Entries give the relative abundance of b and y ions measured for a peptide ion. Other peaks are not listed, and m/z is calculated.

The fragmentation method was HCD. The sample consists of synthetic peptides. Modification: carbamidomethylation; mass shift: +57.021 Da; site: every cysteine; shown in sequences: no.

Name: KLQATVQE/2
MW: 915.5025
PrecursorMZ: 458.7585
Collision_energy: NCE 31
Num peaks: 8
148.060 100 y1
242.186 9 b2
276.119 27 y2
370.245 30 b3
441.282 27 b4
542.330 79 b5
641.398 100 b6
769.457 18 b7

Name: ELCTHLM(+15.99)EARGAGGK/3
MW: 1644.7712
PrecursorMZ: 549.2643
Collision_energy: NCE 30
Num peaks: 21
147.113 15 y1
204.134 5 y2
243.134 12 b2
261.156 5 y3
308.680 37 y7++
373.201 5 y8++
389.214 2 y5
403.165 5 b3
446.719 15 y9++
503.261 24 y10++
571.790 46 y11++
616.353 5 y7
622.314 54 y12++
693.319 10 b12++
702.330 100 y13++
745.395 5 y8
750.340 17 b14++
754.355 2 b6
758.872 10 y14++
892.431 5 y9
1005.515 7 y10

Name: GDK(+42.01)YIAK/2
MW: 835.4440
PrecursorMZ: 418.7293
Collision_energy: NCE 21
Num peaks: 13
147.113 60 y1
173.056 41 b2
218.150 100 y2
331.234 36 y3
332.705 67 y5++
343.161 72 b3
390.219 56 y6++
494.297 93 y4
506.225 31 b4
619.309 21 b5
664.403 97 y5
690.346 11 b6
779.430 2 y6

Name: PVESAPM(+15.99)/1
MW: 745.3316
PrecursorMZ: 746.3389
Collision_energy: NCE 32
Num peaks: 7
166.053 6 y1
197.128 15 b2
263.106 100 y2
326.171 21 b3
334.143 9 y3
413.203 11 b4
484.240 11 b5

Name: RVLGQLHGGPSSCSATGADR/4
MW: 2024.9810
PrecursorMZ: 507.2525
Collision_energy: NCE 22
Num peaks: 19
175.119 5 y1
260.130 12 y5++
290.146 2 y2
295.648 2 y6++
361.183 6 y3
397.219 3 b12+++
402.746 3 b7++
418.204 51 y4
459.767 6 b9++
503.253 100 b15+++
519.252 75 y5
536.935 18 b16+++
551.809 20 b11++
590.289 23 y6
595.325 20 b12++
675.341 17 b13++
677.321 25 y7
718.857 22 b14++
754.375 15 b15++

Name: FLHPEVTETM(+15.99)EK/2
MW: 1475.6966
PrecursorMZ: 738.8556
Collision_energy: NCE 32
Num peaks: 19
147.113 8 y1
276.155 5 y2
398.219 100 b3
423.191 7 y3
524.238 10 y4
540.250 12 y9++
608.779 31 y10++
624.314 1 b5
653.281 3 y5
665.321 2 y11++
723.382 3 b6
754.329 9 y6
853.397 7 y7
953.473 3 b8
982.440 7 y8
1054.520 2 b9
1079.493 70 y9
1216.551 2 y10
1330.598 2 b11

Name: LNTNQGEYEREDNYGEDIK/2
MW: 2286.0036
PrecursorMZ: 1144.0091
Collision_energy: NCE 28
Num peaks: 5
260.197 100 y2
838.394 33 y7
1014.414 67 b17++
1030.446 17 y17++
1449.624 17 b12

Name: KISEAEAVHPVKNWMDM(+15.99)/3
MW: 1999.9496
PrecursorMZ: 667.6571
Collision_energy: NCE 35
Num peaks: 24
166.053 97 y1
242.186 23 b2
281.080 100 y2
329.218 3 b3
412.121 23 y3
483.256 13 b9++
518.733 13 y8++
529.298 7 b5
587.263 37 y9++
598.200 7 y4
658.341 10 b6
702.386 13 b13++
712.243 3 y5
729.378 27 b7
772.355 7 y13++
795.425 7 b14++
828.446 40 b8
840.338 17 y6
880.393 17 y15++
936.935 3 y16++
939.406 7 y7
965.505 17 b9
1036.459 40 y8
1173.518 10 y9